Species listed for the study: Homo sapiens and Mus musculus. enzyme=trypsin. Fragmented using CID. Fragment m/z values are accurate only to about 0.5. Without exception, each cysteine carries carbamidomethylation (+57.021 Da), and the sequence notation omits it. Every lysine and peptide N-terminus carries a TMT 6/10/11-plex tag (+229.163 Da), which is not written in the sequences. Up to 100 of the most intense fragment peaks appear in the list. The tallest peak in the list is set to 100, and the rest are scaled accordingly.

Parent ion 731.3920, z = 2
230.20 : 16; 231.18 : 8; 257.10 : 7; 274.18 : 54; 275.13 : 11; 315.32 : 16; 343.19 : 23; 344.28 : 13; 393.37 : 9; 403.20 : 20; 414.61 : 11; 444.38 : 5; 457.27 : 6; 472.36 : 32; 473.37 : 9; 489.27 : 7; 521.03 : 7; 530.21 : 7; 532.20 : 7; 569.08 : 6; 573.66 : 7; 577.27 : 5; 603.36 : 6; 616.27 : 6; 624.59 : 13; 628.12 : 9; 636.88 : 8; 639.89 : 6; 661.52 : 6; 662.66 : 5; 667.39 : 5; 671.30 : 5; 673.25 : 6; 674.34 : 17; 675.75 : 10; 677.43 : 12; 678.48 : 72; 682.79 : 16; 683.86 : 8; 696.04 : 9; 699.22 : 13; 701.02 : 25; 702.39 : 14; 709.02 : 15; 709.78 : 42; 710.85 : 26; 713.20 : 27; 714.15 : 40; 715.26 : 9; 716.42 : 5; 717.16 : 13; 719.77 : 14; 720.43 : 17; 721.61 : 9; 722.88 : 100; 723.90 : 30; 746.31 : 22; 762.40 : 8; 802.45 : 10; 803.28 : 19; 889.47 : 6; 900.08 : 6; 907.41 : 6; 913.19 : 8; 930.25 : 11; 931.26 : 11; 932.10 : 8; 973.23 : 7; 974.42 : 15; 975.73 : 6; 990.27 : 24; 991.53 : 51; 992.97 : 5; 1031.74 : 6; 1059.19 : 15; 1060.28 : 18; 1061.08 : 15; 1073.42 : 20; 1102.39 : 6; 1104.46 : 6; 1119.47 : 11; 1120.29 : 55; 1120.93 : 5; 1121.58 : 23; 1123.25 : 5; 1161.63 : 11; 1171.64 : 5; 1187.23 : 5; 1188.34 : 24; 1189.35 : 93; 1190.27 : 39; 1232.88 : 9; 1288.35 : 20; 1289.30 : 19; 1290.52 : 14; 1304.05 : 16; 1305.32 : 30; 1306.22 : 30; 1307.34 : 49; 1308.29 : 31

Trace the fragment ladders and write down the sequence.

Precursor at m/z 731.3920 and 2+, hence neutral mass 1460.769 Da.

y-ion series, C-terminus onward, starting at 19.018 (water plus a proton):
y2 274.18: +255.16 = a gap that could be R + V
y3 403.20: +129.02 = E
y4 532.20: +129.00 = E
y? 889.47: +357.27 = tentatively K(+229.16)
y? 990.27: +100.80 = T
y? 1119.47: +129.20 = E
Beyond the last y ion, up to the whole peptide (MH+): 342.31 = L/I with the terminal +229.16

b fragments, read from the N-terminus, starting with one proton (1.007):
b1 343.19: +342.18 = L/I with the terminal +229.16
b2 472.36: +129.17 = E
b? 802.45: +330.09 = a gap that this step does not resolve
b? 1188.34: +385.89 = a gap that this step does not resolve
Whole peptide (MH+, less water) minus the last b ion: 255.43 = a gap that could be R + V

Across the two ladders, b 802.45 to the complement of y 889.47: 229.14 = a gap that could be D + N, or Q + T
Across the two ladders, b 802.45 to the complement of y 532.20: 128.13 = Q

Reading, N- to C-terminus: LET[229.14]QEE[255.16] (unresolved stretches are given as masses). Mass does not tell L from I, so L stands for either.

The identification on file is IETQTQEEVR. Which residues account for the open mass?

QT weighs 229.106, for the gap of 229.14.
VR weighs 255.170, for the gap of 255.16.
Its calculated mass is 1460.767 Da, and the precursor gives 1460.769.

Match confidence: almost certain, 99%
Matched peaks:
257.10 → y2-NH3
274.18 → y2
315.32 → a1
343.19 → b1
403.20 → y3
444.38 → a2
472.36 → b2
473.37 → b2 iso1
532.20 → y4
673.25 → a4
802.45 → b5
889.47 → y7
990.27 → y8
1102.39 → y9-NH3
1119.47 → y9
1171.64 → b8-NH3
1188.34 → b8